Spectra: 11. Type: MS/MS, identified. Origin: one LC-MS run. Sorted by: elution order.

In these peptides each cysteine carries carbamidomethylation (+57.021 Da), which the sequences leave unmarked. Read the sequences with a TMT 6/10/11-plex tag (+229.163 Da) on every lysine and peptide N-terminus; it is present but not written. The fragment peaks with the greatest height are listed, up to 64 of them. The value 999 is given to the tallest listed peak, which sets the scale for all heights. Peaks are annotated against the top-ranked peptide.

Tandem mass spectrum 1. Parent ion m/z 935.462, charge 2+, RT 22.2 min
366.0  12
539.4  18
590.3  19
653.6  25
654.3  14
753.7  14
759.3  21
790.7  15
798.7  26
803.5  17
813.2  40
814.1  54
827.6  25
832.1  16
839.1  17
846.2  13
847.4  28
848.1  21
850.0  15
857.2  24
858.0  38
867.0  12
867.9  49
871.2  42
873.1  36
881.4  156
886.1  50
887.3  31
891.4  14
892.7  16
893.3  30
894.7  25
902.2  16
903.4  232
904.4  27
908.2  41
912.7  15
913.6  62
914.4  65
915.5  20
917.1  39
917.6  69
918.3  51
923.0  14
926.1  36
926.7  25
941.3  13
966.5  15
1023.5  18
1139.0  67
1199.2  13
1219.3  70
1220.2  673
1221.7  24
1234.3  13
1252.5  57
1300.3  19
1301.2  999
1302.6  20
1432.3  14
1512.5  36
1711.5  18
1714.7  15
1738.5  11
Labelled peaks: 847.4: y5; 1252.5: y9
Sequence: CNNPNGHGHNYK, 90%

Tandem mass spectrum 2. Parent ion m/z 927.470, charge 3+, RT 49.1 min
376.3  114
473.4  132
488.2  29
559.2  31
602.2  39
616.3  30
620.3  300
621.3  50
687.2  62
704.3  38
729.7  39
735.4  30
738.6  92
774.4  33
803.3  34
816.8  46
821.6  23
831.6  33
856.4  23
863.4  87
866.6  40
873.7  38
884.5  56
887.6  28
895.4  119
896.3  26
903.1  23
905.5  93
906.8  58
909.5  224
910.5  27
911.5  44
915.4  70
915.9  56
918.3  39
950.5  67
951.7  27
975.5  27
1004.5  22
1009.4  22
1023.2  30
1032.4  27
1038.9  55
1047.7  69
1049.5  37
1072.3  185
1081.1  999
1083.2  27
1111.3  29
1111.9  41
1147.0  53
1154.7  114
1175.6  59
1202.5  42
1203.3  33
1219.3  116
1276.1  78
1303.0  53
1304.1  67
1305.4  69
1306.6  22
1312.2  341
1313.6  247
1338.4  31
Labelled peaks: 376.3: y1 +K; 473.4: y2 +P; 620.3: y3 +F; 735.4: y4 +D; 863.4: y5 +Q; 1049.5: y7 +VS; 1083.2: y20 2+; 1147.0: y22 2+ +AG; 1175.6: y23 2+ +G; 1219.3: y24 2+ +S; 488.2: b3 +NSG; 559.2: b4 +A; 616.3: b5 +G; 774.4: b7 +AS; 1032.4: b11; 816.8: b17 2+; 915.9: b19 2+ +VV; 1081.1: b22 2+ +SQD; 1154.7: b23 2+ +F; 738.6: y11 2+ or b16 2+; 1072.3: b22-H2O 2+ or b22-NH3 2+; 621.3: y3 isotope
Sequence: NSGAGASGGSGSGENGRVVSQDFPK, 99%

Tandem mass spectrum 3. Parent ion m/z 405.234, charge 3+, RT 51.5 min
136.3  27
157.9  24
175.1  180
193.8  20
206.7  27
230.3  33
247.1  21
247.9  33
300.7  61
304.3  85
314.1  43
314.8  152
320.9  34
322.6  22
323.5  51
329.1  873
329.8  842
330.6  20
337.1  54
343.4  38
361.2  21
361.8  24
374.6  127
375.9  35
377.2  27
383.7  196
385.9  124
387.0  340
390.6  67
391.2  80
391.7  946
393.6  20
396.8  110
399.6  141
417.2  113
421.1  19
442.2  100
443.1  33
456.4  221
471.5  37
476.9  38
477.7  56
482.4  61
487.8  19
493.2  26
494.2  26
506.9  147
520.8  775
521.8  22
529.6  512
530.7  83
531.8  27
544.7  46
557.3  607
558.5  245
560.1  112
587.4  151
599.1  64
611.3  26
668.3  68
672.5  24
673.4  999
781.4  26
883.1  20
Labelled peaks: 175.1: y1 +R; 494.2: y3 +YR; 387.0: y5 2+ +DY; 557.3: b3 +VLD; 329.1: b1 or y4 2+; 442.2: b2 or b5 2+; 399.6: precursor-H2O 3+
Sequence: VLDYYRR, 99%

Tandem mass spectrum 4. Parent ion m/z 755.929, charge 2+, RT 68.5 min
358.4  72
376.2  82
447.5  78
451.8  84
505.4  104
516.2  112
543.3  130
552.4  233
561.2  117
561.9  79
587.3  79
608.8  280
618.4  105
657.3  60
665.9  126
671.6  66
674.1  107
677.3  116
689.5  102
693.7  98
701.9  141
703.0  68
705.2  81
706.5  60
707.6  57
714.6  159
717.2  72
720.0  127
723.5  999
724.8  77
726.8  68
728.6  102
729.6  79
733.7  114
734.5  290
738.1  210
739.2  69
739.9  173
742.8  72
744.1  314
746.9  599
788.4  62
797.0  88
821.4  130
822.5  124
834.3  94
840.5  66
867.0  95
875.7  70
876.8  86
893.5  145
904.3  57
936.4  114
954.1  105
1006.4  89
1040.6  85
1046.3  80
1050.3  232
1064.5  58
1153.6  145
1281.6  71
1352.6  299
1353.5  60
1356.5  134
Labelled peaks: 376.2: y1 +K; 505.4: y2 +E; 618.4: y3 +L; 689.5: y4 +A; 893.5: b7; 1006.4: b8 +L; 358.4: y1-H2O; 671.6: y4-H2O; 746.9: precursor-H2O 2+
Sequence: SAFSEAALEK, 95%

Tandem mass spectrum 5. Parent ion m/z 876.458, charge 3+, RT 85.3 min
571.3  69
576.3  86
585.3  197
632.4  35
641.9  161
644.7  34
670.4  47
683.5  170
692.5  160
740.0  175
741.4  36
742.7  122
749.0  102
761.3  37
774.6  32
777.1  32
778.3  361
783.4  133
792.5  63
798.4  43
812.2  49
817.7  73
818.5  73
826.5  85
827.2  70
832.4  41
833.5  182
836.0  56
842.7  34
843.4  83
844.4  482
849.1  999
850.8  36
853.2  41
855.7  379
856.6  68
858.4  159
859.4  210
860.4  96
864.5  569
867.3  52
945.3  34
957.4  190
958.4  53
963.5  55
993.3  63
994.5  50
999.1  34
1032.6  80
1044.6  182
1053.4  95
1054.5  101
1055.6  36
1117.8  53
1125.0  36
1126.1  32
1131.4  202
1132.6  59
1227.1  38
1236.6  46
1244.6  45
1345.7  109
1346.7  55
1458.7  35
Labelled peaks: 761.3: y6; 957.4: y8 +PV; 1044.6: y9 +S; 1131.4: y10 +S; 1244.6: y11 +L; 1345.7: y12 +T; 1458.7: y13 +L; 798.4: y14 2+ +H; 670.4: b5; 741.4: b6 +A; 945.3: b8 +FG; 641.9: b11 2+ +SHL; 692.5: b12 2+ +T; 749.0: b13 2+ +L; 792.5: b14 2+ +S; 836.0: b15 2+ +S; 1227.1: b22 2+; 843.4: y7-NH3; 683.5: b12-H2O 2+; 740.0: b13-H2O 2+; 783.4: b14-H2O 2+; 585.3: b10 2+ or a4; 958.4: y8 isotope; 1132.6: y10 isotope; 1346.7: y12 isotope
Sequence: TQGPGAFGSHLTLSSPVETEQVR, 99%

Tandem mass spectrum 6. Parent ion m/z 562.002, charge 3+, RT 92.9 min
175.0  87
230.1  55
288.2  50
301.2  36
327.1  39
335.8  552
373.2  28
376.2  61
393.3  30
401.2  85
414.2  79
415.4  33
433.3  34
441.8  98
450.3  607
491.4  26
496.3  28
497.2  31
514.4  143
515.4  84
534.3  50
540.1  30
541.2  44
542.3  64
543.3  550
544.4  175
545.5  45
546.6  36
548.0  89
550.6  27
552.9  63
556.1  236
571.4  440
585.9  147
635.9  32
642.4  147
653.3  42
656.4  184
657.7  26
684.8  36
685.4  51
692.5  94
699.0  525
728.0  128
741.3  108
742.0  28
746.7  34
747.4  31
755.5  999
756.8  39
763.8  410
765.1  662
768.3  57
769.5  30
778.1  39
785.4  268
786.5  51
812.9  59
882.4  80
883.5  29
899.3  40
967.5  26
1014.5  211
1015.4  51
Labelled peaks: 175.0: y1 +R; 288.2: y2 +L; 401.2: y3 +L; 514.4: y4 +L; 335.8: y5 2+ +R; 571.4: y9 2+; 635.9: y10 2+ +E; 692.5: y11 2+ +L; 301.2: b1 +A; 414.2: b2 +L; 543.3: b3 +E; 656.4: b4 +L; 1014.5: b7 +END; 585.9: b8 2+ +R; 642.4: b9 2+ +L; 699.0: b10 2+ +L; 755.5: b11 2+ +L; 496.3: y4-H2O; 497.2: y4-NH3; 653.3: y5-NH3; 450.3: y7 2+ or b6 2+; 785.4: b5 or y6; 556.1: precursor-H2O 3+; 544.4: b3 isotope; 1015.4: b7 isotope
Sequence: ALELENDRLLLR, 99%

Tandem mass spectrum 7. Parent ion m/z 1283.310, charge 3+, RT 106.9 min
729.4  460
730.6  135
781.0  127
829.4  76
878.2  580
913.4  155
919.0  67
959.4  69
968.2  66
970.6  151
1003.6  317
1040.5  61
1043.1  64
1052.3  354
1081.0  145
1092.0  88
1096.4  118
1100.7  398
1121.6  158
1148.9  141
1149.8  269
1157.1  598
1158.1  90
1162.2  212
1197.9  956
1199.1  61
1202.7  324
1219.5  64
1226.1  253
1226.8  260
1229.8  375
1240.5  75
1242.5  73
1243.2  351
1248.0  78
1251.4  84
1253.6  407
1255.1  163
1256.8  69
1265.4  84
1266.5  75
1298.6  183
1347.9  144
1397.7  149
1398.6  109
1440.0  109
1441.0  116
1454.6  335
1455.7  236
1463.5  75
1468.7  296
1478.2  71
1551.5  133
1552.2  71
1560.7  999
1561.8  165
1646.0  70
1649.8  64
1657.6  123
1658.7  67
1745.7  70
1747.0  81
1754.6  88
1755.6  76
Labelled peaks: 968.2: y10; 1463.5: y15; 1560.7: y16 +P; 781.0: y16 2+; 829.4: y17 2+ +P; 878.2: y18 2+ +P; 1003.6: y21 2+ +PPG; 1052.3: y22 2+ +P; 1100.7: y23 2+ +P; 1148.9: y24 2+ +P; 1197.9: y25 2+ +P; 1226.1: y26 2+ +G; 1298.6: y28 2+ +GS; 1347.9: y29 2+ +V; 1468.7: y32 2+ +GPS; 729.4: b5; 913.4: b7 +PS; 1253.6: b11; 1397.7: b13 +GS; 1454.6: b14 +G; 970.6: b19 2+; 1096.4: b22 2+ +PGP; 1441.0: b29 2+; 1043.1: y22-H2O 2+; 1092.0: y23-NH3 2+ or y23-H2O 2+; 1657.6: y17 or b34 2+; 730.6: b5 isotope; 1398.6: b13 isotope; 1455.7: b14 isotope; 1561.8: y16 isotope
Sequence: ELSGLPSGPSVGSGPPPPPPGPPPPPISTSSGSDDSASR, 90%

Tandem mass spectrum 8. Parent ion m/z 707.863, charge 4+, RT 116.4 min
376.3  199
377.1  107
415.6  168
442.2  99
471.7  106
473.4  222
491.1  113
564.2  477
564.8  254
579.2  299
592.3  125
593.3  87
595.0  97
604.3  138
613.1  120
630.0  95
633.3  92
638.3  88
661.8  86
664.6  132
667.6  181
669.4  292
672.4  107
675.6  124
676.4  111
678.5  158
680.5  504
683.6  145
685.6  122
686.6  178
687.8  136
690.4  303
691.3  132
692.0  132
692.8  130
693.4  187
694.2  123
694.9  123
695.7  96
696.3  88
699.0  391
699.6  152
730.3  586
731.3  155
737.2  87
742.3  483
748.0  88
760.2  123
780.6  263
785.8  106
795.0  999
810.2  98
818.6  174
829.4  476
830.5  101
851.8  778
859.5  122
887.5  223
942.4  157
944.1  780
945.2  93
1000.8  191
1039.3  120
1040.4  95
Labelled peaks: 694.9: y11 2+; 795.0: y13 2+ +EA; 851.8: y14 2+ +I; 944.1: y16 2+ +NA; 1000.8: y17 2+ +L; 829.4: b5; 942.4: b6 +L; 742.3: b17 3+; 730.3: b4 or y12 2+; 830.5: b5 isotope
Sequence: NEEQVLNAIEAYTEHRPEITSR, 90%

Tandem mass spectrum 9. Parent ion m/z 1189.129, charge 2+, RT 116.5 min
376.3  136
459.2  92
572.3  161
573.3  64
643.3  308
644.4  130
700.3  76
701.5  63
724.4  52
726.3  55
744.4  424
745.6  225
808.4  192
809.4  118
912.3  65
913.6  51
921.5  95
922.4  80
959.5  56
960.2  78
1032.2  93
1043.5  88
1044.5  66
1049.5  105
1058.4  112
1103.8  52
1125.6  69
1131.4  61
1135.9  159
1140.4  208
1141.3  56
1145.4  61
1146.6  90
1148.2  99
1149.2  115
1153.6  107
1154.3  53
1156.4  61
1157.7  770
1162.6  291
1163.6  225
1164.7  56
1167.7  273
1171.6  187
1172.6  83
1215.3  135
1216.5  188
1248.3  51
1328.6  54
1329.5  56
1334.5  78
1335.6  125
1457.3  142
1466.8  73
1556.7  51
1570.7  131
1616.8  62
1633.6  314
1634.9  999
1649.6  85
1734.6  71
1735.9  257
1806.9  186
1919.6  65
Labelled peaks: 376.3: y1 +K; 808.4: y5; 921.5: y6 +I; 1049.5: y7 +Q; 1162.6: y8 +I; 1334.5: y10 +GD; 1633.6: y13 +PAM; 960.2: y16 2+ +LAT; 459.2: b2 +QT; 572.3: b3 +L; 643.3: b4 +A; 744.4: b5 +T; 1043.5: b8 +PAM; 1328.6: b11 +GDI; 724.4: y11-H2O 2+; 1616.8: y13-NH3; 726.3: b5-H2O; 573.3: b3 isotope; 644.4: b4 isotope; 745.6: b5 isotope; 809.4: y5 isotope; 1044.5: b8 isotope; 1163.6: y8 isotope
Sequence: QTLATPAMGDIQIGMEDK, 99%

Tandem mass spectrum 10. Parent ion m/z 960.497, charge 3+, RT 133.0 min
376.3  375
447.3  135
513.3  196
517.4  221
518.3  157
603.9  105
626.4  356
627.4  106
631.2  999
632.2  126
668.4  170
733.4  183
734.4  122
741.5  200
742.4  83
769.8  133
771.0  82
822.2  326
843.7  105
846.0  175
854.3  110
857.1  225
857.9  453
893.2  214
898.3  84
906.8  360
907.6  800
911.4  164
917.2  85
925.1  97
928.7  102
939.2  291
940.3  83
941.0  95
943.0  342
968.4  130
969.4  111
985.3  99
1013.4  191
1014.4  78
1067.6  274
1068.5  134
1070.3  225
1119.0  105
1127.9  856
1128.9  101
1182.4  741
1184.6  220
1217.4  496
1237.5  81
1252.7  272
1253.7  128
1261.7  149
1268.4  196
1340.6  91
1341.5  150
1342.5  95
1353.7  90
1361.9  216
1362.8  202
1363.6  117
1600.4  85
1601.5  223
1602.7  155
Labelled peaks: 376.3: y1 +K; 513.3: y2 +H; 626.4: y3 +I; 1067.6: y8; 1182.4: y19 2+; 1268.4: y21 2+ +GD; 846.0: y21 3+; 517.4: b3 +DGD; 603.9: b9 2+; 668.4: b10 2+ +E; 822.2: b12 2+ +FC; 906.8: b14 2+ +AV; 985.3: b16 2+ +VG; 1013.4: b17 2+ +G; 1070.3: b18 2+ +L; 1127.9: b19 2+ +D; 1184.6: b20 2+ +I; 1252.7: b21 2+ +H; 627.4: y3 isotope; 1068.5: y8 isotope
Sequence: DGDGRISFEEFCAVVGGLDIHK, 99%

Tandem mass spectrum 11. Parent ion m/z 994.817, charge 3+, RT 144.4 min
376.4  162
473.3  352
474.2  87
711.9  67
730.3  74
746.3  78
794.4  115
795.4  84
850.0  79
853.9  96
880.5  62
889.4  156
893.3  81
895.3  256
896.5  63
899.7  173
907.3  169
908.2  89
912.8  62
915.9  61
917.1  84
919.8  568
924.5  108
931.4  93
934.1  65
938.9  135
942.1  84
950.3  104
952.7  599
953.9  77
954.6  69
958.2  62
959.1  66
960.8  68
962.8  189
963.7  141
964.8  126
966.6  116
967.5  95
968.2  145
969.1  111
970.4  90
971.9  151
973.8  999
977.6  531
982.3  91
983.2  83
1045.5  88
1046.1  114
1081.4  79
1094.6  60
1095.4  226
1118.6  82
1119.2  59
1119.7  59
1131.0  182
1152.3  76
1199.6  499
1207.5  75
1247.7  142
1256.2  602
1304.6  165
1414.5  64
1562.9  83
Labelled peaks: 376.4: y1 +K; 794.4: y5; 893.3: y6 +V; 915.9: y13 2+; 1119.2: y17 2+; 880.5: y21 3+; 746.3: b5; 1081.4: b8 +GMF; 1414.5: b11 +AYV; 850.0: b13 2+ +FH; 971.9: b15 2+ +DE; 1045.5: b16 2+ +F; 1095.4: b17 2+ +V; 1247.7: b20 2+ +ASM(ox); 962.8: b15-H2O 2+; 907.3: b14 2+ or y13-H2O 2+
Sequence: NSEADGMFAYVFHDEFVASM(ox)IK, 99%

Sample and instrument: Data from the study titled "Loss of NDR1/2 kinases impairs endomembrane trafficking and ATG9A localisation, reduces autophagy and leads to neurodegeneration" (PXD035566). Sampled organism(s): Mus musculus. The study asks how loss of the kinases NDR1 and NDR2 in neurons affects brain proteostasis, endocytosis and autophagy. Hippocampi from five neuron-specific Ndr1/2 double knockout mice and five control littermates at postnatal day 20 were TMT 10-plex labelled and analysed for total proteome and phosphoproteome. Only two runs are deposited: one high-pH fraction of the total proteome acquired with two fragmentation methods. Hippocampus lysis, trypsin digestion, TMT 10-plex labelling, pooling, C18 cleanup, sequential TiO2/Fe-NTA phosphoenrichment (flow-through for total proteome), high-pH reversed-phase fractionation; DDA on Orbitrap Eclipse with HCD MS2 or SPS MS3. The sample: strain: C57BL/6J background; material: hippocampus; time: postnatal day 20; extract: total proteome (phospho-enrichment flow-through), high-pH reversed-phase fraction; tmt mix: 5 control and 5 Ndr1/2 double knockout hippocampi; fraction: high-pH fraction 4. Digestion of the proteins employed trypsin. Run on Orbitrap Eclipse, fragmented with CID. MS2 resolution: low (0.5 m/z tolerance).